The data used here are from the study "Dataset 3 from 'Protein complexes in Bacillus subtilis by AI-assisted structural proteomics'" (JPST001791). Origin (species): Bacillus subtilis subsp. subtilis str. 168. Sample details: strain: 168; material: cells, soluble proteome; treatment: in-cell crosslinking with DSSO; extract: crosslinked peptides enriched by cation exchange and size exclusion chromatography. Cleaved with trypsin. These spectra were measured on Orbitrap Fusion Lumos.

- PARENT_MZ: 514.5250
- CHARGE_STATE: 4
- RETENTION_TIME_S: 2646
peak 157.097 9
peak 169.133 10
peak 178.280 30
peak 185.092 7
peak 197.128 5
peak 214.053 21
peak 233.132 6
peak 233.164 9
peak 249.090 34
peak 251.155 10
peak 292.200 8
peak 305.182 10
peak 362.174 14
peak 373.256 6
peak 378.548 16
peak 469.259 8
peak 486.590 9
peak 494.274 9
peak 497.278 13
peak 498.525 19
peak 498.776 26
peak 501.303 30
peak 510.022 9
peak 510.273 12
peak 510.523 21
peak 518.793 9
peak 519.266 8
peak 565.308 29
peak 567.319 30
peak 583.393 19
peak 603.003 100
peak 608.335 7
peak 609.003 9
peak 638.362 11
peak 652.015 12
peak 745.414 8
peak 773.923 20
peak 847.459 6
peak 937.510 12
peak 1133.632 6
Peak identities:
y3 305.18
y5 501.30
y5^2+ 251.16
y6 638.36
y9 937.51
y9^2+ 469.26
y10^2+ 518.79
y11 1133.63
y11^2+ 567.32
y11^3+ 378.55
y14^2+ 745.41
y14^3+ 497.28
y15^2+ 773.92
y16^2+ 847.46
y16^3+ 565.31
y17^3+ 603.00
y18^3+ 652.02
b2 249.09
b3 362.17
b2-CH4SO 185.09
precursor-CH4SO^4+ 498.53
precursor-H2O^4+ 510.02
int. VG 157.10
int. PV-CO 169.13
int. PV 197.13
precursor-CH4SO^4+ 13C 498.78
precursor-H2O^4+ 13C 510.27
precursor-H2O^4+ 13C2 510.52
Ranking:
* TM(ox)LFGPMKPVGLEHPVTGK	99%
Mods: oxidation on M2
Molecular formula: C93H151N23O25S2
Share of listed intensity explained: 78%
Protein match: Methylenetetrahydrofolate--tRNA-(uracil-5-)-methyltransferase TrmFO (trmFO, P39815)
Measured neutral mass: 2054.071 Da